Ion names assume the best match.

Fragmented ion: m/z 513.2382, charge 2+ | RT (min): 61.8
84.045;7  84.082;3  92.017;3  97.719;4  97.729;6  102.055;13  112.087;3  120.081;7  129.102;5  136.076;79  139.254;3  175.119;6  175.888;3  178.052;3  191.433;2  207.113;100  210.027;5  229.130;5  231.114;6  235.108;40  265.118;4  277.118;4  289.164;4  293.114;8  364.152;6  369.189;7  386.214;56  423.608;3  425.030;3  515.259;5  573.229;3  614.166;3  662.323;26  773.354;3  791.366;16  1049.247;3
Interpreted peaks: 175.119 y1, 289.164 y3, 386.214 y4, 515.259 y5, 662.323 y6, 791.366 y7, 235.108 b2, 364.152 b3, 369.189 y4-NH3, 773.354 y7-H2O, 207.113 a2, 265.118 int(YE-CO), 277.118 int(EF), 293.114 int(YE), 84.045 Imm-E-H2O, 102.055 Imm-E, 112.087 Imm-R-NH3, 120.081 Imm-F, 136.076 Imm-Y
Best candidate: AYEFEPGGR - 99%
PTMs: none
Molecular formula: C46H64N12O15
Monoisotopic mass: 1024.4614 Da
Mass error: +0.4 ppm
Explained intensity: 86%
Cleavages seen: 6 of 8
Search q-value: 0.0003
From protein: S5 DRBM domain-containing protein (CHLRE_09g407100v5, A0A2K3DFB5)
Observed mass: 1024.462 Da
Stretches of unproven order: A1-Y2

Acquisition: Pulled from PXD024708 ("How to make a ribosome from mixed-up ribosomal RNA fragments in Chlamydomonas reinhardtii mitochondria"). The biological material was derived from Chlamydomonas reinhardtii. The study characterises the mitochondrial ribosome of the green alga Chlamydomonas reinhardtii by biochemistry, cryo-EM, cryo-ET and amiRNA knockdowns. Mitoribosomes were isolated from purified mitochondria by sucrose density gradients, and gradient fractions were analysed by nanoLC-MS/MS to identify their protein composition. Only one run is deposited here. Proteins were digested with trypsin. Instrument for these spectra: Q Exactive.